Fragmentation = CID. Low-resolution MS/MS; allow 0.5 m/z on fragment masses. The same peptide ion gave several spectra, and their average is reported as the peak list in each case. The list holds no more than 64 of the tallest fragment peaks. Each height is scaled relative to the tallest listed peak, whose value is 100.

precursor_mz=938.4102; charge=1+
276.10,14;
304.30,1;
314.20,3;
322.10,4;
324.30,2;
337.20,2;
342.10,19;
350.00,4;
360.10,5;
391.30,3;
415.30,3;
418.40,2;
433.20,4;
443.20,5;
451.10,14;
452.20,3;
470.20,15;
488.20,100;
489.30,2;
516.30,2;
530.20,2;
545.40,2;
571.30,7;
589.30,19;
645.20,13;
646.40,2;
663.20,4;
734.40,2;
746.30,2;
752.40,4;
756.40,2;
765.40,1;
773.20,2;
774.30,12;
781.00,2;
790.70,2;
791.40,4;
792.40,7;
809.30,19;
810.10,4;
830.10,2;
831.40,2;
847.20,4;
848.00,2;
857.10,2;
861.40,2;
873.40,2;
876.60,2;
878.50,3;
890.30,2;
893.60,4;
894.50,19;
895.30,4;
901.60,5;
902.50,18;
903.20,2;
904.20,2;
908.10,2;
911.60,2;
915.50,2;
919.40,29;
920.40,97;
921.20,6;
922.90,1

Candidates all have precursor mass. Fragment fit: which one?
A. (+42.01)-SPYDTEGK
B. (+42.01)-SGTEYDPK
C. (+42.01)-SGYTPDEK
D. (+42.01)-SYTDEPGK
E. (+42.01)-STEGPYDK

C fits best. b and y ions matched in the spectrum: 2 for A, 3 for B, 10 for C, 4 for D and 3 for E.

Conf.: firm
Peak assignments: 276.10 [y2], 322.10 [a3], 451.10 [b4], 452.20 [b4 isotope], 470.20 [y4-H2O], 488.20 [y4], 489.30 [y4 isotope], 589.30 [y5], 645.20 [b6-H2O], 774.30 [b7-H2O], 809.30 [y7], 920.40 [prec-H2O]